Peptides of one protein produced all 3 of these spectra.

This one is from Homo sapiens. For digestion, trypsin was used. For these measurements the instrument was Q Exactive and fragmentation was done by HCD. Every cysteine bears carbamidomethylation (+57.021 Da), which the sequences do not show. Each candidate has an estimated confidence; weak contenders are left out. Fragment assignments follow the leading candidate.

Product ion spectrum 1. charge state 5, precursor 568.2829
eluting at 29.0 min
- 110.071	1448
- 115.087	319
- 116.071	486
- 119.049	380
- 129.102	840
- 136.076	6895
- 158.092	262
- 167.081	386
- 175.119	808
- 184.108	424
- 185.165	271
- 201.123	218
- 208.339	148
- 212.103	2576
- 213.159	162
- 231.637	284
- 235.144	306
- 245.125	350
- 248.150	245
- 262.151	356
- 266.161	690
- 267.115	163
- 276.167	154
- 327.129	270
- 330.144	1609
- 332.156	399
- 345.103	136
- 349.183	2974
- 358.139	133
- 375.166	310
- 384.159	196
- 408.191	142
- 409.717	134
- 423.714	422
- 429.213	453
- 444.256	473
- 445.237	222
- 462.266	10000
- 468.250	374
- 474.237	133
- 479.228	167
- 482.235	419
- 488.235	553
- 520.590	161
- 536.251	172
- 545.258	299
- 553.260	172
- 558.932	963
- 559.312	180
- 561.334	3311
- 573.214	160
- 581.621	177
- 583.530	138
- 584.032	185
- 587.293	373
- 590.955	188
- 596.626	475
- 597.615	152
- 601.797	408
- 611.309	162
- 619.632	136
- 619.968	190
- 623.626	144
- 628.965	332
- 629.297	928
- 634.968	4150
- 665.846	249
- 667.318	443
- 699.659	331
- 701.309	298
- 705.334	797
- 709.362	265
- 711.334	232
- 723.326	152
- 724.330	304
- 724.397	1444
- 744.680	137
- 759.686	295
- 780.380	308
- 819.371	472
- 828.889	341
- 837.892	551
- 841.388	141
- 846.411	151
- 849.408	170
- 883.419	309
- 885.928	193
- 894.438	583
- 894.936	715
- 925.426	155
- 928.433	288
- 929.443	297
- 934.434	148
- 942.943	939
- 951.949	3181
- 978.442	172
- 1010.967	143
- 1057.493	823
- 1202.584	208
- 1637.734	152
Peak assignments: 110.07: Imm-H | 136.08: Imm-Y | 158.09: y1-17 | 175.12: y1 | 184.11: b3(2+) | 185.17: internal VL-28 | 201.12: internal LS | 212.10: internal PN | 213.16: internal VL | 231.64: y4(2+) | 245.13: y2-17 | 248.15: b2-18 | 262.15: y2 | 266.16: b2 | 327.13: internal DPN | 332.16: y3-17 | 345.10: internal GGDD | 349.18: y3 | 375.17: internal PNY | 423.71: b7(2+) | 444.26: y4-18 | 445.24: y4-17 | 462.27: y4 | 468.25: y8(2+) | 474.24: internal PNYV | 479.23: b8-18(2+) | 482.24: b4 | 488.24: b8(2+) | 520.59: b14(3+) | 536.25: b9-18(2+) | 545.26: b9(2+) | 558.93: b15(3+) | 561.33: y5 | 596.63: b16(3+) | 601.80: b10(2+) | 634.97: b17(3+) | 665.85: b11(2+) | 667.32: b18(3+) | 705.33: b19(3+) | 709.36: b6 | 724.40: y6 | 759.69: b20(3+) | 780.38: b14(2+) | 828.89: b15-18(2+) | 837.89: b15(2+) | 885.93: b16-17(2+) | 894.44: b16(2+) | 894.94: b16(2+) iso1 | 942.94: b17-18(2+) | 951.95: b17(2+) | 1057.49: b19(2+) | 1202.58: b10
Plausible peptides:
#1 HKTDLNHENLKGGDDLDPNYVLSSR	99%

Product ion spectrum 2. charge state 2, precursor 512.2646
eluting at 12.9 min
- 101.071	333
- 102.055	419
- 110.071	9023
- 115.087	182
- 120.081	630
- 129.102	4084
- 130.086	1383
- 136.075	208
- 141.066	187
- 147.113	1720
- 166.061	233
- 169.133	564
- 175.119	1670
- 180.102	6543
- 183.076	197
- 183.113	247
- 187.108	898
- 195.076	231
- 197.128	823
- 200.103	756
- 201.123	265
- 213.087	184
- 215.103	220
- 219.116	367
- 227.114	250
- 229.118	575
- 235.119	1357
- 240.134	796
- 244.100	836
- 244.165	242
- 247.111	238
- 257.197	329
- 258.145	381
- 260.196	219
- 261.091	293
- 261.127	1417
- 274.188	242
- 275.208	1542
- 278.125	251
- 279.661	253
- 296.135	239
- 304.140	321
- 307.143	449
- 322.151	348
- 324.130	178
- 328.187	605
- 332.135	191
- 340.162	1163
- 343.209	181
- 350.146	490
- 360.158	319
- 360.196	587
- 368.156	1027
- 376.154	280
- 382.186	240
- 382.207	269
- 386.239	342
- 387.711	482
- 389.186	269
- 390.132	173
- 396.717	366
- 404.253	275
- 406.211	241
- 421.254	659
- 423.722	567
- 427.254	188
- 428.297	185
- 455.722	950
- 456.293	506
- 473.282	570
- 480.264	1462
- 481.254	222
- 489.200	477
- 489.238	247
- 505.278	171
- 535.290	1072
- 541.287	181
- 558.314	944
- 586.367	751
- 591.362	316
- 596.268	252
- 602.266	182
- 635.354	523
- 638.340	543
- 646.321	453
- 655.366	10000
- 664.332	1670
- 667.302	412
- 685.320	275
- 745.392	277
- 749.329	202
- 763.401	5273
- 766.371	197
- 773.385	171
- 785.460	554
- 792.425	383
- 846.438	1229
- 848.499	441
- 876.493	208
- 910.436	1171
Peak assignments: 102.06: Imm-E | 129.10: y1-18 | 130.09: y1-17 | 147.11: y1 | 197.13: b2-64 | 257.20: y2-18 | 261.13: b2 | 275.21: y2 | 360.16: internal VEM | 360.20: b3 | 376.15: internal M[Oxidation]VE | 382.21: y6(2+) | 386.24: y3-18 | 389.19: internal MEK | 390.13: internal EME | 404.25: y3 | 423.72: y7-64(2+) | 455.72: y7(2+) | 480.26: prec-64(2+) | 489.20: internal VEME | 489.24: b4 | 535.29: y4 | 602.27: b5-18 | 646.32: y5-18 | 664.33: y5 | 685.32: b6-64 | 745.39: y6-18 | 763.40: y6 | 846.44: y7-64 | 910.44: y7
Plausible peptides:
#1 LM[Oxidation]VEMEKK	99%

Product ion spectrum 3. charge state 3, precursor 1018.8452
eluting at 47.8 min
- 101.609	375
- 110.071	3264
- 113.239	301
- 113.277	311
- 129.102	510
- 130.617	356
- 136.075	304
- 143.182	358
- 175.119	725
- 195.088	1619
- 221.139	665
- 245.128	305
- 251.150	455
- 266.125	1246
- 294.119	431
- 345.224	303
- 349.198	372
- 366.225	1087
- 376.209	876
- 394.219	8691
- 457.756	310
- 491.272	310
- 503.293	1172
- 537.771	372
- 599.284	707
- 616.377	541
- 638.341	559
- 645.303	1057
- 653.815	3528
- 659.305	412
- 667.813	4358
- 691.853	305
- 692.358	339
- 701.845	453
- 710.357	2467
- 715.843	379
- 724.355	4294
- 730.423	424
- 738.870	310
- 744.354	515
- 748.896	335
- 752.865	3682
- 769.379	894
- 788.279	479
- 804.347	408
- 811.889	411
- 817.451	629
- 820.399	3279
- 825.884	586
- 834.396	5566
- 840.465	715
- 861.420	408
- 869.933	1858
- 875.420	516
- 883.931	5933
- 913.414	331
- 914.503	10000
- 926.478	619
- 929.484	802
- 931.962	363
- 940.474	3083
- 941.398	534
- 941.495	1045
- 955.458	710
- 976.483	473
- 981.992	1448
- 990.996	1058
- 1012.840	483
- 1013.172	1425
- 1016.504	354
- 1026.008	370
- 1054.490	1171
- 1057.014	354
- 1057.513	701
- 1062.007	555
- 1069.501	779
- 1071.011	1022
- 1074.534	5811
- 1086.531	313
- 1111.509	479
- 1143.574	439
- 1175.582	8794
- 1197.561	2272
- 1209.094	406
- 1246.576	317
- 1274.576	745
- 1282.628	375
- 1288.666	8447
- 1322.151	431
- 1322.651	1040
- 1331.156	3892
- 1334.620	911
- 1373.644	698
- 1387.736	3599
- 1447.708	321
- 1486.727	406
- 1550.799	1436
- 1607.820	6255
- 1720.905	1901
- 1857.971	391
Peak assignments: 110.07: Imm-H | 136.08: Imm-Y | 175.12: y1 | 195.09: internal GH | 245.13: internal PF | 251.15: internal HL | 266.13: internal QH | 345.22: y3 | 366.23: a4 | 376.21: b4-18 | 394.22: b4 | 457.76: y9(2+) | 491.27: b5 | 503.29: y5 | 537.77: y10(2+) | 599.28: b10(2+) | 616.38: y6 | 638.34: b6 | 659.31: b11-17(2+) | 667.81: b11(2+) | 715.84: b12-17(2+) | 724.36: b12(2+) | 730.42: y7 | 744.35: b13-17(2+) | 752.87: b13(2+) | 769.38: b7 | 804.35: internal PFMWNQ | 817.45: y8 | 825.88: b14-17(2+) | 834.40: b14(2+) | 875.42: b15-17(2+) | 883.93: b15(2+) | 914.50: y9 | 929.48: y17(2+) | 931.96: b16-17(2+) | 940.47: b16(2+) | 955.46: b8 | 981.99: b17-18(2+) | 991.00: b17(2+) | 1012.84: prec-18(3+) | 1013.17: prec-17(3+) | 1057.51: y10-17 | 1062.01: b18-18(2+) | 1069.50: b9 | 1071.01: b18(2+) | 1074.53: y10 | 1143.57: y20(2+) | 1175.58: y11 | 1197.56: b10 | 1209.09: y21(2+) | 1282.63: y22(2+) | 1288.67: y12 | 1322.15: y23-18(2+) | 1322.65: y23-17(2+) | 1331.16: y23(2+) | 1334.62: b11 | 1387.74: y13 | 1447.71: b12 | 1486.73: b13-18 | 1550.80: y14 | 1607.82: y15 | 1720.91: y16 | 1857.97: y17
Plausible peptides:
#1 KAGHPFMWNQHLGYVLTCPSNLGTGLR	99%

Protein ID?
Creatine kinase M-type (CKM, P06732).

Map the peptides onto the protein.
HKTDLNHENLKGGDDLDPNYVLSSR (106-130), KAGHPFMWNQHLGYVLTCPSNLGTGLR (266-292), LMVEMEKK (359-366).

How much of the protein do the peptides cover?
They cover 60 of 381 residues (16%).